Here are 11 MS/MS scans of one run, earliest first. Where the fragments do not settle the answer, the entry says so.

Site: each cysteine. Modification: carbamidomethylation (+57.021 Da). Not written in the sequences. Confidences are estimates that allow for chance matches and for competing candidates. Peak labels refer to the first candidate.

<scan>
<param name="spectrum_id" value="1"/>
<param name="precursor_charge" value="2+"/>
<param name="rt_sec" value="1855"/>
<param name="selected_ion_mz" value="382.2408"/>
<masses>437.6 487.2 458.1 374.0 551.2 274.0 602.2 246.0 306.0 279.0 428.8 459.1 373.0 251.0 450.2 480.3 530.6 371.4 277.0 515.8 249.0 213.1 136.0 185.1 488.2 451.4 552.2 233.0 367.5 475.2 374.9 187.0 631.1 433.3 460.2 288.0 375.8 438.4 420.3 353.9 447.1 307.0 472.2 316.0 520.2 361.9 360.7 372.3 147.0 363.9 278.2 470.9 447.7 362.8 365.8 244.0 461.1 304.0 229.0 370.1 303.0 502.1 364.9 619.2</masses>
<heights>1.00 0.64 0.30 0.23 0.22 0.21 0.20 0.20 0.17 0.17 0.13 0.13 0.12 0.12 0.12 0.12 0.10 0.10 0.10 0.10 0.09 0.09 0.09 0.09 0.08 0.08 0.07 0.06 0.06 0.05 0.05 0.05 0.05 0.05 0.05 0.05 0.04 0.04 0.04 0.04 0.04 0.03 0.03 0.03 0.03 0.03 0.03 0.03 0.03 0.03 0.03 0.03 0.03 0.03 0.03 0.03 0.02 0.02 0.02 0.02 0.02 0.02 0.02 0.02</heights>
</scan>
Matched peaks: none
Peptide call: unidentified

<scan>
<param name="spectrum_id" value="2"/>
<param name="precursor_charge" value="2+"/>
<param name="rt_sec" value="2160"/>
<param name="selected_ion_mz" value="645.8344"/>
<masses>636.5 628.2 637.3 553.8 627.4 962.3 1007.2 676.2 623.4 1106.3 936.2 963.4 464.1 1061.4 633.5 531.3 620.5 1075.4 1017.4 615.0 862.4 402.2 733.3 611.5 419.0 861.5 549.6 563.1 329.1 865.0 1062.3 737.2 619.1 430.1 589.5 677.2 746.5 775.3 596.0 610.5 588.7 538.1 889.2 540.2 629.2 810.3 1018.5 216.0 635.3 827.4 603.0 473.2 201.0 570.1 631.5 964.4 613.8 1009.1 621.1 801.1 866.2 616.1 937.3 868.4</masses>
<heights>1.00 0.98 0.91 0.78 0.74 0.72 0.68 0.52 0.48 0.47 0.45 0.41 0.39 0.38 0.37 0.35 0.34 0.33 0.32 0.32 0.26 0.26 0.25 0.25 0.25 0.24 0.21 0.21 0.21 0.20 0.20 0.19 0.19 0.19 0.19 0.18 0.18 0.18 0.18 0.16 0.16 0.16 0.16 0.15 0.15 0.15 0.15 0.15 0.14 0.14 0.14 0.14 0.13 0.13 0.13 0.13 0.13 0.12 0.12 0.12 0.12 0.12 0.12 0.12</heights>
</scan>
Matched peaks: 402.2 = y3, 531.3 = y4, 733.3 = y6, 861.5 = y7, 962.3 = y8, 1075.4 = y9, 588.7 = y10^2, 216.0 = b2, 329.1 = b3, 430.1 = b4, 889.2 = b8, 540.2 = b5-H2O, 636.5 = p-H2O^2, 963.4 = y8 iso1
Peptide call: NTLTQTTENLR
Conf.: leaning, 80%
Close rivals: none of these - doubtful, 20%

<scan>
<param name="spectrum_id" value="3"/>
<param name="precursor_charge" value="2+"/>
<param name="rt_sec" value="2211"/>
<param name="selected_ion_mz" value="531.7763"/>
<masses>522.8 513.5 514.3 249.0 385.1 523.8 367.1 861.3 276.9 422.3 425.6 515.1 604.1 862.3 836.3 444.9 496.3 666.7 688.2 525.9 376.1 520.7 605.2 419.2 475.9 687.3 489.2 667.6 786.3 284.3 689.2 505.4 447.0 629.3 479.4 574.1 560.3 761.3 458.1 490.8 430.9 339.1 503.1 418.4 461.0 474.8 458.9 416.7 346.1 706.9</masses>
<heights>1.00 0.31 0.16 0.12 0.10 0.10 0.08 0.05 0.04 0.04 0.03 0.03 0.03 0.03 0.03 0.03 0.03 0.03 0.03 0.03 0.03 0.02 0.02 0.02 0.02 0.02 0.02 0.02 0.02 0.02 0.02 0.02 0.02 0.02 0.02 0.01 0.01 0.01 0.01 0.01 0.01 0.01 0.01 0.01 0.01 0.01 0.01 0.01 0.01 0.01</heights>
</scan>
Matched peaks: 276.9 = b2, 376.1 = b3, 604.1 = b5, 367.1 = b6^2, 249.0 = a2, 385.1 = y7-H2O^2 or y7-NH3^2, 522.8 = p-H2O^2
Peptide call: FEVIDKPQS
Conf.: leaning, 80%
Close rivals: none of these - doubtful, 20%

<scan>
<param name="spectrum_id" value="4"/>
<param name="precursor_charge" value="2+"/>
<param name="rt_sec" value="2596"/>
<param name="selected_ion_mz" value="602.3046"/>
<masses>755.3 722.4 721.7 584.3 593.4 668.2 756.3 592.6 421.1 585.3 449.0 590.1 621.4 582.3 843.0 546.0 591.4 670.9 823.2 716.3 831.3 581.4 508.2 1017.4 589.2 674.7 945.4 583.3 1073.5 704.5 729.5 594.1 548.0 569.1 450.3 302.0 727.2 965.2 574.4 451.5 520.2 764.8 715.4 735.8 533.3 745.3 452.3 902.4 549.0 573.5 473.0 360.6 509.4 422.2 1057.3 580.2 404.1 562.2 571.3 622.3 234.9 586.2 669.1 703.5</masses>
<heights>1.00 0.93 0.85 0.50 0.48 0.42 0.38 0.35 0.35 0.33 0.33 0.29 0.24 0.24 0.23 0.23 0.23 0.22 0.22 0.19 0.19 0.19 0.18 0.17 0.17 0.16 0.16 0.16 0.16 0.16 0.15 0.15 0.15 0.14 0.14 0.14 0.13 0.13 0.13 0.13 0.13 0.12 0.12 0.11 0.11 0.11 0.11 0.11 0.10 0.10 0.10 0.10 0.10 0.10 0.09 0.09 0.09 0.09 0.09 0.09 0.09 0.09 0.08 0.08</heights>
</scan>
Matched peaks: 473.0 = y4, 755.3 = y7, 902.4 = y8, 1017.4 = y9, 302.0 = b3, 449.0 = b4, 546.0 = b5, 1057.3 = b10, 421.1 = a4, 593.4 = p-H2O^2, 756.3 = y7 iso1
Peptide call: GEDFPANNIVK
Conf.: leaning, 80%
Close rivals: none of these - doubtful, 20%

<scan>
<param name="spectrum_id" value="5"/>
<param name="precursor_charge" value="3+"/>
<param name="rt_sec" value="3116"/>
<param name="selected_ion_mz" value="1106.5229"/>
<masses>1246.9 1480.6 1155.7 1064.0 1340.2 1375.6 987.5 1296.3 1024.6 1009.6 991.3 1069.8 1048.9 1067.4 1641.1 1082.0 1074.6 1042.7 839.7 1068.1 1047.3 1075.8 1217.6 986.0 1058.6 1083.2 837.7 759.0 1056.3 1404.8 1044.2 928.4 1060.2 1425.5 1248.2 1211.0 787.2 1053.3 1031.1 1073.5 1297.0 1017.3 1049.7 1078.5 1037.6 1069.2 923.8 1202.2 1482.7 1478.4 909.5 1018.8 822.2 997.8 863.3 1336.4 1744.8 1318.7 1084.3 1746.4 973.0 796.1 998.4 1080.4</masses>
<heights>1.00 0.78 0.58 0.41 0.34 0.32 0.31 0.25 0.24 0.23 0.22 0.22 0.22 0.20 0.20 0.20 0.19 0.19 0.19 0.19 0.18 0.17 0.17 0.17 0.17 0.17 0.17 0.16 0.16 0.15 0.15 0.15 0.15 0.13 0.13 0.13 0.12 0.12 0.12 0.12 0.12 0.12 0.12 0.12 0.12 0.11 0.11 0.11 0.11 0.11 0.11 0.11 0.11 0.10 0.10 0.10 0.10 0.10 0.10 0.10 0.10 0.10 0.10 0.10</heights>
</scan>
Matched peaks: none
Peptide call: no reliable match

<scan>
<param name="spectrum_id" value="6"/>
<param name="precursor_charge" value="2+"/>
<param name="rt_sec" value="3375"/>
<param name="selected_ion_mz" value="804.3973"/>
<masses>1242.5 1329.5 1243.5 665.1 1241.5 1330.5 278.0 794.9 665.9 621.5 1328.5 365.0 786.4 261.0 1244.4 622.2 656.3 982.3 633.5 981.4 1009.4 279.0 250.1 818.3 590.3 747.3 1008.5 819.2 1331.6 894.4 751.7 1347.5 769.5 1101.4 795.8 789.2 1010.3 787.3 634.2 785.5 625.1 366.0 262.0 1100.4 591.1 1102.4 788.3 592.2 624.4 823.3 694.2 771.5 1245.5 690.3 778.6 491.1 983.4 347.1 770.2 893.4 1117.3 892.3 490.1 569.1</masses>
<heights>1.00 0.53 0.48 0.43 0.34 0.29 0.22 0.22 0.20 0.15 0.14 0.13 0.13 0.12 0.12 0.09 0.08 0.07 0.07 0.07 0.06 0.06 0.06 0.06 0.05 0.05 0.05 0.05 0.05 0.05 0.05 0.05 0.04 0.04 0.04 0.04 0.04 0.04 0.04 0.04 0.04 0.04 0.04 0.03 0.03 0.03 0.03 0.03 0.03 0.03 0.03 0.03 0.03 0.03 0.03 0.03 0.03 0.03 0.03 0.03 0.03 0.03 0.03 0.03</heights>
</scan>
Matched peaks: 1242.5 = y12, 621.5 = y12^2, 1329.5 = y13, 665.1 = y13^2, 656.3 = y13-H2O^2, 261.0 = b2-H2O, 1243.5 = y12 iso1
Peptide call: DYSQPTAAATVQDIK
Conf.: doubtful, 25%
Close rivals: none of these - leaning, 75%

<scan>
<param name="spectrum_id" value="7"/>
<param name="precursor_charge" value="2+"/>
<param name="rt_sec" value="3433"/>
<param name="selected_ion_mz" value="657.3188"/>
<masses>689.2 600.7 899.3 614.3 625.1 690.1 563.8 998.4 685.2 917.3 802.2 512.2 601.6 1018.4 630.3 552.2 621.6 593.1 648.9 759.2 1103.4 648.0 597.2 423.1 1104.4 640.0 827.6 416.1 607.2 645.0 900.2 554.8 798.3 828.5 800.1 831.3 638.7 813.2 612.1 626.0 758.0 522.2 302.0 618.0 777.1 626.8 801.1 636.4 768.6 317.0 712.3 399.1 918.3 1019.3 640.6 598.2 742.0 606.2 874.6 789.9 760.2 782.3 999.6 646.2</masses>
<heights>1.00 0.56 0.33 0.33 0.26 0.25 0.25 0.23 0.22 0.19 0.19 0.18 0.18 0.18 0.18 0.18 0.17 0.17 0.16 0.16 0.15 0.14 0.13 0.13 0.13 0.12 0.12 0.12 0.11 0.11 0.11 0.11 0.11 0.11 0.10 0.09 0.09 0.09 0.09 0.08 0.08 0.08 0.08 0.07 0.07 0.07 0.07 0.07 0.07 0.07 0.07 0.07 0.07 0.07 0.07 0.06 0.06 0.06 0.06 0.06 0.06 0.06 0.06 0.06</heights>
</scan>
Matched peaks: 689.2 = y5, 802.2 = y6, 917.3 = y7, 1103.4 = y8, 552.2 = y8^2, 600.7 = y9^2, 512.2 = b4, 625.1 = b5, 317.0 = y2-H2O, 899.3 = y7-H2O, 607.2 = b5-H2O, 626.0 = b5 iso1, 690.1 = y5 iso1, 918.3 = y7 iso1, 1104.4 = y8 iso1
Peptide call: LPWDIPEQCR
Conf.: fairly confident, 90%
Monoisotopic mass: 1312.6234 Da
Cleavages seen: 5 of 9
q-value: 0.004

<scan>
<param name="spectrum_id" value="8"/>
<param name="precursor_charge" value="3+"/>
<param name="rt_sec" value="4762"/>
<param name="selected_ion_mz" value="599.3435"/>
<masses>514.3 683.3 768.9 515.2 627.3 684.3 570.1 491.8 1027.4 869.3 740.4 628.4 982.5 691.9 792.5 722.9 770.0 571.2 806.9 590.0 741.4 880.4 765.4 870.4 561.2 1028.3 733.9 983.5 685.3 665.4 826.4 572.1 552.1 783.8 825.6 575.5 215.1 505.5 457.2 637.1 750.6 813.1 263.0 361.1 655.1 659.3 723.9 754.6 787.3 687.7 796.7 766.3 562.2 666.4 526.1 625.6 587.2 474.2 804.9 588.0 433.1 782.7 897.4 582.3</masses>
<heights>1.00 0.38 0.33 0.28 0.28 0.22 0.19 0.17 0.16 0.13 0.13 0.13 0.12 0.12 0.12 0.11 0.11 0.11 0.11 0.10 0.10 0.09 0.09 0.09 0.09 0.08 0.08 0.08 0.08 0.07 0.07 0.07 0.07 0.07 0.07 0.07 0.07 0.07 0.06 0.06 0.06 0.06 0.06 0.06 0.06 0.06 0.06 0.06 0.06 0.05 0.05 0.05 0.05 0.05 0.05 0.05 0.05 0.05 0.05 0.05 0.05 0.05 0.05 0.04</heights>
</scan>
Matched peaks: 215.1 = b2, 982.5 = b11, 491.8 = b11^2, 768.9 = b17^2, 825.6 = b18^2, 627.3 = b14^2 or a8, 983.5 = b11 iso1
Peptide call: DVAAIAGGLVDAEALVALK
Conf.: tentative, 45%
Close rivals: none of these - tentative, 55%

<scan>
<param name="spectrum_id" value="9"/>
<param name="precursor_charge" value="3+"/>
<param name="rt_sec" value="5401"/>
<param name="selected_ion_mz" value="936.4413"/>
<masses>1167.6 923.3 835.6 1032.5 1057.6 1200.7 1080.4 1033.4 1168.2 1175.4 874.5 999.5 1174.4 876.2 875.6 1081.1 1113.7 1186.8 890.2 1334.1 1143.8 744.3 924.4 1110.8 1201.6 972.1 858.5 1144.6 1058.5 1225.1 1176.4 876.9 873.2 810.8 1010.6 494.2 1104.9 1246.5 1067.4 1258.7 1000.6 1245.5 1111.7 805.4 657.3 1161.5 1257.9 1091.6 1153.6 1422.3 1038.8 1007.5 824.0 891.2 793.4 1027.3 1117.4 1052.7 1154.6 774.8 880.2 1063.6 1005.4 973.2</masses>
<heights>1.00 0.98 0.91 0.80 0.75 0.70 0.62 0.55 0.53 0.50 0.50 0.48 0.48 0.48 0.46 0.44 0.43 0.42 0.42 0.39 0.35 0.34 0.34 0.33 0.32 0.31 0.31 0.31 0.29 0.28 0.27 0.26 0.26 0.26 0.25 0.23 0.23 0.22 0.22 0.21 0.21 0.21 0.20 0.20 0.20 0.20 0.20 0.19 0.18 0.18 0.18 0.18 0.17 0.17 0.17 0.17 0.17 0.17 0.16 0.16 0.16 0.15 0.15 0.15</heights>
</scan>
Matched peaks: none
Peptide call: unidentified

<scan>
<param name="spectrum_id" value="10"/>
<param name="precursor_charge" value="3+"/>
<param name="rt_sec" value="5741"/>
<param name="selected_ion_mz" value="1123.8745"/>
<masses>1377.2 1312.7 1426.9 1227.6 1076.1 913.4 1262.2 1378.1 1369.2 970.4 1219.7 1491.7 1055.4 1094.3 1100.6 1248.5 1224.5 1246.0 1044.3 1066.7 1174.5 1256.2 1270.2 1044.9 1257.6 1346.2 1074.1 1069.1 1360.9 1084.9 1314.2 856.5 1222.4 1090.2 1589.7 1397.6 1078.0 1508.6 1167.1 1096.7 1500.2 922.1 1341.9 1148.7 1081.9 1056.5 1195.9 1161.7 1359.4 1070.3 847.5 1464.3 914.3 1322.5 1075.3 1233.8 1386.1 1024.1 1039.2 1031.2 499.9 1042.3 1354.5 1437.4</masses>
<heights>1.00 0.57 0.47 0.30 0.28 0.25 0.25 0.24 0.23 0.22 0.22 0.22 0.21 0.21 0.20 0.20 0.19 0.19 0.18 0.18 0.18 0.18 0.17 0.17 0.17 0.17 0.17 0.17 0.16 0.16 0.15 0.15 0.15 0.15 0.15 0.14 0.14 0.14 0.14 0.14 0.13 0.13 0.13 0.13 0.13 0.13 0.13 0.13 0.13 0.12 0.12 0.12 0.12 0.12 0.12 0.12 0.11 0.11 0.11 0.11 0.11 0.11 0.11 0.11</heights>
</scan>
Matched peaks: 970.4 = y17^2, 1084.9 = y19^2, 1148.7 = y20^2, 1262.2 = y22^2, 1312.7 = y23^2, 1377.2 = y24^2, 1426.9 = y25^2, 1491.7 = y26^2, 1224.5 = b21^2, 1397.6 = y13-H2O, 847.5 = y15^2 or b7
Peptide call: EMQEVETNLQEVVFDYLHATAYQNTALGR
Conf.: fairly confident, 90%
Monoisotopic mass: 3368.5983 Da
Cleavages seen: 9 of 28
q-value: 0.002

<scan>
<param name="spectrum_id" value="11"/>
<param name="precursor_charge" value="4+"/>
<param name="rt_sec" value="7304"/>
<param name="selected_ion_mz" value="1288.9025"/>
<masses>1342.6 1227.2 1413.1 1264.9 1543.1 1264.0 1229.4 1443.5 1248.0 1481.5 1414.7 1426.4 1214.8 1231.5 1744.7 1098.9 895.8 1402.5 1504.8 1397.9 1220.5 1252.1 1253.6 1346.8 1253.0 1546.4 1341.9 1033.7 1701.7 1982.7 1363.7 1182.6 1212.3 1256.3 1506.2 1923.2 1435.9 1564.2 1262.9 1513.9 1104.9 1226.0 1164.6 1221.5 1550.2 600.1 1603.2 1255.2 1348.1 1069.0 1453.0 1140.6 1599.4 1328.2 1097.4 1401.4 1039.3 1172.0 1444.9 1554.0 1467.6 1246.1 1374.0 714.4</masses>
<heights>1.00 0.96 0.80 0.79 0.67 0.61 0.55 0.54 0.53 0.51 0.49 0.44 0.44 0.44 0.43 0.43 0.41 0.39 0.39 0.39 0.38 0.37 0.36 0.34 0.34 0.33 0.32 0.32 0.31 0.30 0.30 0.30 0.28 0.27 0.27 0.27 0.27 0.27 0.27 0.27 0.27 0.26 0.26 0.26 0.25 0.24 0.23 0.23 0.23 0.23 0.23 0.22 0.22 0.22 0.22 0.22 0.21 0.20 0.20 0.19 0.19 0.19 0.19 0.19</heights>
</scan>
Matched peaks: none
Peptide call: unidentified

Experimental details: The protease used was trypsin. Fragmentation = CID. Low-resolution MS/MS; allow 0.5 m/z on fragment masses.